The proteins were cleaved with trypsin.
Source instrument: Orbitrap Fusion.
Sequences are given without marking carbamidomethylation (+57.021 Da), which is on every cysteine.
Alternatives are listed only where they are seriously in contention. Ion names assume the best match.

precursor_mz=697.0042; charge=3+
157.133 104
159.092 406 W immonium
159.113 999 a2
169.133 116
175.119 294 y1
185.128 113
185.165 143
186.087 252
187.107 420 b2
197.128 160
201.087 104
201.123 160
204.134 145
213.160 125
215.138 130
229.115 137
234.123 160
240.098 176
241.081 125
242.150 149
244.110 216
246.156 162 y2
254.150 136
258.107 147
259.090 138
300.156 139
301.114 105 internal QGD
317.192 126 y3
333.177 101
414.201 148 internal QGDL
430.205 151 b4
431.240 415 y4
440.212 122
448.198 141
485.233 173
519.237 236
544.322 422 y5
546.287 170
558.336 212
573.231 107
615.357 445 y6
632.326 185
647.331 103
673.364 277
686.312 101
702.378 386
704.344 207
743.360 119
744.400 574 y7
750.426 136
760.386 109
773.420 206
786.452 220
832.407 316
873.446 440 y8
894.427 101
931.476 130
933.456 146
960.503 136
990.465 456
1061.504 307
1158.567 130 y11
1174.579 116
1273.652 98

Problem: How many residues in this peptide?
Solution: Residue count: 19.

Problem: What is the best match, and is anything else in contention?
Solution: SVWGLMEQGDLEEALNAAR - very high
Probably co-isolated: ANADLIGTIQESLQIADEGK (3+), giving 186.09 (b2) | 204.13 (y2) | 333.18 (y3) | 485.23 (b5) | 519.24 (y5) | 632.33 (y6) | 760.39 (y7) | 960.50 (y9)